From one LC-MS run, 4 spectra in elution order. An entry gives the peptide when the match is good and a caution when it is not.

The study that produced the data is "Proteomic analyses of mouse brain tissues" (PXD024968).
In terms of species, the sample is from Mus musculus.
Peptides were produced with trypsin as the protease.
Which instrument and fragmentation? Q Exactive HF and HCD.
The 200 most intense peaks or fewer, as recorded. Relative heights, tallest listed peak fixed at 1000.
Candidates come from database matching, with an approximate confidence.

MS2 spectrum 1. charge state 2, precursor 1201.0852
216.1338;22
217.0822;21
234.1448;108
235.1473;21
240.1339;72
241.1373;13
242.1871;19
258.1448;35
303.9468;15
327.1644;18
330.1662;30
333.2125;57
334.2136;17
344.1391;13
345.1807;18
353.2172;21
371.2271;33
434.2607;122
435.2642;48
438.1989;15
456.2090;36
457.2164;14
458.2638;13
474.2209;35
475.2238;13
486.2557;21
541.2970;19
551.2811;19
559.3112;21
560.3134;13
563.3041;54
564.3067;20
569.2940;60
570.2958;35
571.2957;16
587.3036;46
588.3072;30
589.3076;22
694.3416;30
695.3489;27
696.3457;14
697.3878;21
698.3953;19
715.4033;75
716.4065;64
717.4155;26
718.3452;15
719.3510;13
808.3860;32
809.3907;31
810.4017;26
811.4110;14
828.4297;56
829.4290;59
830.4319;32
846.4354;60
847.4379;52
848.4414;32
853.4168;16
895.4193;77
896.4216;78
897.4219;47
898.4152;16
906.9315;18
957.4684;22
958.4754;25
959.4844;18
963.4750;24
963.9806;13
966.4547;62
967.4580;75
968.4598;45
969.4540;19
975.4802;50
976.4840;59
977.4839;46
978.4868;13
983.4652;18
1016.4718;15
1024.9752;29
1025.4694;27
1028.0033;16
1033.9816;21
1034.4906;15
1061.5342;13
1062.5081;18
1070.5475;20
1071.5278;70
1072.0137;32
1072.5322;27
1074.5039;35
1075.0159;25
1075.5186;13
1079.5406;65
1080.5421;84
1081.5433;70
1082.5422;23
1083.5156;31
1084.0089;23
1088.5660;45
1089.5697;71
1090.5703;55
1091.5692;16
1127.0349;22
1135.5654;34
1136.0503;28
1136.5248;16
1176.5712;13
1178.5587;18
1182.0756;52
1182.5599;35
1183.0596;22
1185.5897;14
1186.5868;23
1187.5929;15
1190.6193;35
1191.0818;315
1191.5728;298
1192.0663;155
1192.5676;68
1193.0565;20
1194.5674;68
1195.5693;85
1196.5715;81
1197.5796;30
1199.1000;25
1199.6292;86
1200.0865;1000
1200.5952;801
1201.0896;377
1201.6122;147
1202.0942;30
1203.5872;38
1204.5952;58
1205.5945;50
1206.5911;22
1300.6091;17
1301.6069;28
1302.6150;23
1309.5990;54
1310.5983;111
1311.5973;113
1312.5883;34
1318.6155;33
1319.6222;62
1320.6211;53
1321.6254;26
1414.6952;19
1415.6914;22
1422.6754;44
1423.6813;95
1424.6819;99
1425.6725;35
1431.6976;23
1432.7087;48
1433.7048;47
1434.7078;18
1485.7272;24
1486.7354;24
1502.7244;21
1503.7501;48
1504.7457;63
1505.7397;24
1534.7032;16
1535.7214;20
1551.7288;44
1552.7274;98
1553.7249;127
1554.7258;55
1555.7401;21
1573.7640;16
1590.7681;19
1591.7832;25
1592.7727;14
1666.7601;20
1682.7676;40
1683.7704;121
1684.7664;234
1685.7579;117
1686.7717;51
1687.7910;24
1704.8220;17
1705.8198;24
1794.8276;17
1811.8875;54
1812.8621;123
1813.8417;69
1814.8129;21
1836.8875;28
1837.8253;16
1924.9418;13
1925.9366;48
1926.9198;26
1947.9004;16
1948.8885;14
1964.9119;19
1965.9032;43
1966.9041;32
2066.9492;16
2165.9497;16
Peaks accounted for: 234.1448 [y2 +SK], 333.2125 [y3 +V], 434.2607 [y4 +T], 563.3041 [y5 +E], 1666.7601 [y15], 1925.9366 [y17 +MK], 963.4750 [y17^2], 1028.0033 [y18^2 +E], 1071.5278 [y19^2 +S], 1135.5654 [y20^2 +K], 258.1448 [b2 +EK], 345.1807 [b3 +S], 474.2209 [b4 +E], 1965.9032 [b17], 983.4652 [b17^2], 2066.9492 [b18 +T], 1033.9816 [b18^2], 1083.5156 [b19^2 +V], 1127.0349 [b20^2 +S], 216.1338 [y2-H2O], 846.4354 [y8-NH3], 1502.7244 [y14-NH3], 1062.5081 [y19-H2O^2], 240.1339 [b2-H2O], 327.1644 [b3-H2O], 456.2090 [b4-H2O], 1947.9004 [b17-H2O], 1024.9752 [b18-H2O^2], 1074.5039 [b19-H2O^2], 1191.0818 [prec-H2O^2], 330.1662 [int VET], 235.1473 [y2 isotope], 241.1373 [b2-H2O isotope], 334.2136 [y3 isotope], 435.2642 [y4 isotope], 457.2164 [b4-H2O isotope], 475.2238 [b4 isotope], 564.3067 [y5 isotope], 847.4379 [y8-NH3 isotope], 848.4414 [y8-NH3 2nd isotope], 963.9806 [y17^2 isotope], 1025.4694 [b18-H2O^2 isotope], 1034.4906 [b18^2 isotope], 1084.0089 [b19^2 isotope], 1948.8885 [b17-H2O isotope], 1966.9041 [b17 isotope]
Top hit: EKSEMKM[+15.9949]EIDDLASNVETVSK via the M+2 peak
Posterior probability: 45%
Next best: EKSEM[+15.9949]KMEIDDLASNVETVSK via the M+2 peak [5%]; none of these [50%]
Too few site-determining ions to place the modification firmly.
Precursor neutral mass: 2400.156 Da (M+2 peak)

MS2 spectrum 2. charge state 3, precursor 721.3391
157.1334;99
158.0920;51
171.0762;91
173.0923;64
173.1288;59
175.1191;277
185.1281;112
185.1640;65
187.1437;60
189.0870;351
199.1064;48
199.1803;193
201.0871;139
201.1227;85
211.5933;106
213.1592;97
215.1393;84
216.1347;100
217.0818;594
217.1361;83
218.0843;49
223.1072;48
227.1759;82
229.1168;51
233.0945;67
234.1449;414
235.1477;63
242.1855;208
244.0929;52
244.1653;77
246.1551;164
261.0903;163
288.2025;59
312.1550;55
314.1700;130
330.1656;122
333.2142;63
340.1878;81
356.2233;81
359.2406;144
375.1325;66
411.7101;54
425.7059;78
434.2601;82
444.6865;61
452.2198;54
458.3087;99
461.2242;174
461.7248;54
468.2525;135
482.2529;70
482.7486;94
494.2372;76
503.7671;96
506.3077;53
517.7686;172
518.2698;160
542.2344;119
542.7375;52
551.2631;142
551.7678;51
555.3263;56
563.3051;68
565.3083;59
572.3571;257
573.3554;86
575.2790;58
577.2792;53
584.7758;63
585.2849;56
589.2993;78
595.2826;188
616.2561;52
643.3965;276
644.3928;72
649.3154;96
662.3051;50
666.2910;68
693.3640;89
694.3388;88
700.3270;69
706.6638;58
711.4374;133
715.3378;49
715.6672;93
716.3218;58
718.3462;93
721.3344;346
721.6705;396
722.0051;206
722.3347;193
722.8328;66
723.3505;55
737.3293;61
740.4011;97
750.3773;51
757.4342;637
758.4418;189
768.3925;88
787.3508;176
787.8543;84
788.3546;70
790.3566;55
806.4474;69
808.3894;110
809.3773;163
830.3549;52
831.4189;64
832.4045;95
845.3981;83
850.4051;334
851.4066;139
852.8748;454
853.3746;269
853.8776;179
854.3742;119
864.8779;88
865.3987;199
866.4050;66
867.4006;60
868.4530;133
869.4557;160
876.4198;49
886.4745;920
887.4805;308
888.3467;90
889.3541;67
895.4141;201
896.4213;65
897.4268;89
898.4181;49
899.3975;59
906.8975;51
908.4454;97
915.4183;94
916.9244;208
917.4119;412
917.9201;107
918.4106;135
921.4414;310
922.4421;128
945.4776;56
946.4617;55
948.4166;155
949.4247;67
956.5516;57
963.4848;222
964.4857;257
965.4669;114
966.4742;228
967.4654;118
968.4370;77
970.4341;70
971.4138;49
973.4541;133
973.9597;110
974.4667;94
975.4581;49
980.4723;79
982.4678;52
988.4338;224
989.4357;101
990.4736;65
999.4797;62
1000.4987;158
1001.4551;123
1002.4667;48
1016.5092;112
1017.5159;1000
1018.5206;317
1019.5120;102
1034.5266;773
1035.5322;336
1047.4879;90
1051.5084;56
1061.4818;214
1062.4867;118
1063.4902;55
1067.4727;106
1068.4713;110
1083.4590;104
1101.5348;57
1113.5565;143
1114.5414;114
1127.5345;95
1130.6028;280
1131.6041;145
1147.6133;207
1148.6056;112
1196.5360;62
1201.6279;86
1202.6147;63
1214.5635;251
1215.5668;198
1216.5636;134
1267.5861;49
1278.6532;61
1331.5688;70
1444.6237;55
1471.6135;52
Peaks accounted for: 234.1449 [y2 +SK], 333.2142 [y3 +V], 434.2601 [y4 +T], 563.3051 [y5 +E], 694.3388 [y6 +M], 808.3894 [y7 +N], 895.4141 [y8 +S], 966.4742 [y9 +A], 1331.5688 [y12 +D[+21.9819]DL], 666.2910 [y12^2], 787.3508 [y14^2 +EI], 852.8748 [y15^2 +M], 916.9244 [y16^2 +K], 973.4541 [y17^2 +L], 649.3154 [y17^3], 217.0818 [b2 +SE], 330.1656 [b3 +L], 589.2993 [b5 +KM], 718.3462 [b6 +E], 831.4189 [b7 +I], 968.4370 [b8 +D[+21.9819]], 1083.4590 [b9 +D], 542.2344 [b9^2], 1196.5360 [b10 +L], 1267.5861 [b11 +A], 864.8779 [b15^2], 216.1347 [y2-H2O], 312.1550 [b3-H2O], 700.3270 [b6-H2O], 906.8975 [b16-NH3^2], 189.0870 [a2], 715.3378 [prec-H2O^3], 715.6672 [prec-NH3^3], 721.3344 [prec^3], 375.1325 [int NME], 218.0843 [b2 isotope], 235.1477 [y2 isotope], 542.7375 [b9^2 isotope], 721.6705 [prec^3 isotope], 722.0051 [prec^3 2nd isotope], 722.3347 [prec^3 3rd isotope], 787.8543 [y14^2 isotope], 788.3546 [y14^2 2nd isotope], 853.3746 [y15^2 isotope], 853.8776 [y15^2 2nd isotope], 854.3742 [y15^2 3rd isotope], 896.4213 [y8 isotope], 973.9597 [y17^2 isotope], 974.4667 [y17^2 2nd isotope]
Top hit: SELKMEIDDLASNMETVSK + a sodium ion in place of a proton (+21.982 Da) (site open)
Posterior probability: 90%
Next best: none
Organism: Mus musculus; Precursor neutral mass: 2160.995 Da

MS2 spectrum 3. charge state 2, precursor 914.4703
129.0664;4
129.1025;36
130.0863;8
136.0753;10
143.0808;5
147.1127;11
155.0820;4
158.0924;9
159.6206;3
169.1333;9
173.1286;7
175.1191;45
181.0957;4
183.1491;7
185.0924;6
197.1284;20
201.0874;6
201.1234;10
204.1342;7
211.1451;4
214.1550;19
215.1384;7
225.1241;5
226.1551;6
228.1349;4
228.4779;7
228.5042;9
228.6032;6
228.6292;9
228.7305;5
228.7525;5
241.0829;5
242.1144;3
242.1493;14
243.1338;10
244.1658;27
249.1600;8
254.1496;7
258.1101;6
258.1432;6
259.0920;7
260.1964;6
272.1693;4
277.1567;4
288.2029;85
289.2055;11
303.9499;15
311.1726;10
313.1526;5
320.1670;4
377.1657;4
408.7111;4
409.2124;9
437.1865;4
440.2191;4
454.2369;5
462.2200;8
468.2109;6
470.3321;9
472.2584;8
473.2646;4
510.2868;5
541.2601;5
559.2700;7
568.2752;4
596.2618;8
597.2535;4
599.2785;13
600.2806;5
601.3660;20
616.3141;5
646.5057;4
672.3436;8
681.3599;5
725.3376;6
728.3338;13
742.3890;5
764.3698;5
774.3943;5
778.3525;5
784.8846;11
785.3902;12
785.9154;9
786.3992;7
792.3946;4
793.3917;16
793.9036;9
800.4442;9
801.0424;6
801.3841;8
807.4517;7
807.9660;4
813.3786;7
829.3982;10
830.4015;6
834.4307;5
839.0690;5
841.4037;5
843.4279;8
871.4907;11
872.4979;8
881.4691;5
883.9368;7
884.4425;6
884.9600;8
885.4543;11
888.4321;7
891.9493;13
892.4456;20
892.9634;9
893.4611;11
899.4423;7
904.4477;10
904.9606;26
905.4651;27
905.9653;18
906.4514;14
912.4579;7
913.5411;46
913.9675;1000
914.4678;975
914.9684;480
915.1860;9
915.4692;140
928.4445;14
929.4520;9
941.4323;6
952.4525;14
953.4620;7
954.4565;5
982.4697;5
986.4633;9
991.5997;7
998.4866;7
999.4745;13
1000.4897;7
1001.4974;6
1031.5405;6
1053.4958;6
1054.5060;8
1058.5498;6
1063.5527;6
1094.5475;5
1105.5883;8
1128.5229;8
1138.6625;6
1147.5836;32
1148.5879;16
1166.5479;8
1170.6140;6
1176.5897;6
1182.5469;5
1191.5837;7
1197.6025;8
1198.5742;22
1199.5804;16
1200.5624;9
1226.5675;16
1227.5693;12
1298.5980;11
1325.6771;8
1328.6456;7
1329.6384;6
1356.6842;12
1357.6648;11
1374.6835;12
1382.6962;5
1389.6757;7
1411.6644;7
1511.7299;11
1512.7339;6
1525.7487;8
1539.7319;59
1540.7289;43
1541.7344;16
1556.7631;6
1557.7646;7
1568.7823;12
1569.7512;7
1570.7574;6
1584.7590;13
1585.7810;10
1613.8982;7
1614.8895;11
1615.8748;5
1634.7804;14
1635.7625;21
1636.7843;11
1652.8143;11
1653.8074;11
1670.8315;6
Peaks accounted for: 147.1127 [y1 +K], 244.1658 [y2 +P], 472.2584 [y4 +PM], 1147.5836 [y11], 1374.6835 [y13 +NI], 785.9154 [y15^2 +PV], 129.0664 [b2 +AG], 258.1101 [b3 +E], 454.2369 [b5 +PV], 568.2752 [b6 +N], 681.3599 [b7 +I], 986.4633 [b10 +PAD[+21.9819]], 1356.6842 [b14], 1584.7590 [b16 +PM], 129.1025 [y1-H2O], 130.0863 [y1-NH3], 226.1551 [y2-H2O], 1357.6648 [y13-NH3], 1226.5675 [b13-NH3], 914.4678 [prec^2], 473.2646 [y4 isotope], 914.9684 [prec^2 isotope], 915.4692 [prec^2 2nd isotope], 1148.5879 [y11 isotope], 1227.5693 [b13-NH3 isotope]
Top hit: AGEPVNIPADVTGLPMPK and a sodium ion in place of a proton (+21.982 Da), position not fixed by the fragments
Posterior probability: 40%
Next best: none of these [60%]
Precursor neutral mass: 1826.926 Da

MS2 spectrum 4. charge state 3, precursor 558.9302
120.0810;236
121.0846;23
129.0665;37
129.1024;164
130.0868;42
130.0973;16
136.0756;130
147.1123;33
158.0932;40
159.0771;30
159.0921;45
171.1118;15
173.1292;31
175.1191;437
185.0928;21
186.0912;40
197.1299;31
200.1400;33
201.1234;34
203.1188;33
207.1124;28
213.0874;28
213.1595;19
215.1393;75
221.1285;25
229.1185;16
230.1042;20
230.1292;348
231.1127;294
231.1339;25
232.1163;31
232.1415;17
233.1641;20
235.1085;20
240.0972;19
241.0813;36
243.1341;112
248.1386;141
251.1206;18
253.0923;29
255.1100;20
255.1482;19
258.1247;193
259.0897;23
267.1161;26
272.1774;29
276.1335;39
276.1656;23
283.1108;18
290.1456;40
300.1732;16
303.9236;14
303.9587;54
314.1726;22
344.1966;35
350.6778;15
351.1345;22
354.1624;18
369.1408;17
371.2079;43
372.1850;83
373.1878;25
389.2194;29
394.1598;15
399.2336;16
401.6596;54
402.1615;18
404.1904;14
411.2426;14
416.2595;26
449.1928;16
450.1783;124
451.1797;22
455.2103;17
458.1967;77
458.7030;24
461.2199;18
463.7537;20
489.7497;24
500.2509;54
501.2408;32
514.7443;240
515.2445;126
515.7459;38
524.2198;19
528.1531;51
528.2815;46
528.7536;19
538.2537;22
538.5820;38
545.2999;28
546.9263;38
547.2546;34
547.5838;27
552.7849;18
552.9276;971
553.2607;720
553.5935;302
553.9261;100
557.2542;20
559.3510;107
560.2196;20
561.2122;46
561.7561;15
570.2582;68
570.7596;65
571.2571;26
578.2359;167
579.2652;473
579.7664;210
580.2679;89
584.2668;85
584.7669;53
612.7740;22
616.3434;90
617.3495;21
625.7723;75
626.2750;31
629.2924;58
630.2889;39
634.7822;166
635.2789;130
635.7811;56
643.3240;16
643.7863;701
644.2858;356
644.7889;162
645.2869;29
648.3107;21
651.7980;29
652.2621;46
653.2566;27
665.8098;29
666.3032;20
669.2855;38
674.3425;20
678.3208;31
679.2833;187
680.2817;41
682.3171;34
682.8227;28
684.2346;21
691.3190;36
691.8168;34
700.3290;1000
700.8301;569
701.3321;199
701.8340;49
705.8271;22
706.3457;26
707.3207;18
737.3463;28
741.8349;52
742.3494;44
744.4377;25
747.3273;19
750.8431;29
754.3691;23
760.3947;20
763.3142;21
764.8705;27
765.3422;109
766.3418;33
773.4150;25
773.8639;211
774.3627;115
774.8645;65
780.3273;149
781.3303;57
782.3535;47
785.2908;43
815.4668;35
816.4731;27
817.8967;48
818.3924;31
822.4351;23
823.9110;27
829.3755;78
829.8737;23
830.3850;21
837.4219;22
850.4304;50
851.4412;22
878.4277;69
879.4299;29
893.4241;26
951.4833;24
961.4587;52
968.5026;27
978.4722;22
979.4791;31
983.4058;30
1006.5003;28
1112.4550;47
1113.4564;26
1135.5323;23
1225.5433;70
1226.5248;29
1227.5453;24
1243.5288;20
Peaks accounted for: 175.1191 [y1 +R], 290.1456 [y2 +D], 450.1783 [y3 +C[+57.0215]], 578.2359 [y4 +Q], 679.2833 [y5 +T], 780.3273 [y6 +T], 1006.5003 [y8 +LL], 579.2652 [y9^2 +E[+21.9819]], 643.7863 [y10^2 +E], 700.3290 [y11^2 +L], 773.8639 [y12^2 +F], 276.1335 [b2 +QF], 389.2194 [b3 +L], 669.2855 [b5 +EE[+21.9819]], 158.0932 [y1-NH3], 561.2122 [y4-NH3], 570.2582 [y9-H2O^2], 634.7822 [y10-H2O^2], 691.3190 [y11-H2O^2], 258.1247 [b2-H2O], 371.2079 [b3-H2O], 500.2509 [b4-H2O], 652.2621 [b5-NH3], 765.3422 [b6-NH3], 878.4277 [b7-NH3], 979.4791 [b8-NH3], 248.1386 [a2], 552.9276 [prec-H2O^3], 197.1299 [int LT-H2O], 215.1393 [int LT], 243.1341 [int LE], 394.1598 [int LEE[+21.9819]], 120.0810 [imm(F)], 121.0846 [imm(F) isotope], 451.1797 [y3 isotope], 553.2607 [prec-H2O^3 isotope], 553.5935 [prec-H2O^3 2nd isotope], 553.9261 [prec-H2O^3 3rd isotope], 570.7596 [y9-H2O^2 isotope], 571.2571 [y9-H2O^2 2nd isotope], 579.7664 [y9^2 isotope], 580.2679 [y9^2 2nd isotope], 635.2789 [y10-H2O^2 isotope], 635.7811 [y10-H2O^2 2nd isotope], 644.2858 [y10^2 isotope], 644.7889 [y10^2 2nd isotope], 645.2869 [y10^2 3rd isotope], 680.2817 [y5 isotope], 691.8168 [y11-H2O^2 isotope], 700.8301 [y11^2 isotope], 701.3321 [y11^2 2nd isotope], 701.8340 [y11^2 3rd isotope], 766.3418 [b6-NH3 isotope], 774.3627 [y12^2 isotope], 774.8645 [y12^2 2nd isotope], 781.3303 [y6 isotope], 879.4299 [b7-NH3 isotope]
Top hit: QFLEELLTTQC[+57.0215]DR with a sodium ion in place of a proton (+21.982 Da) (unlocalised)
Posterior probability: 90%
Next best: none
Precursor neutral mass: 1673.769 Da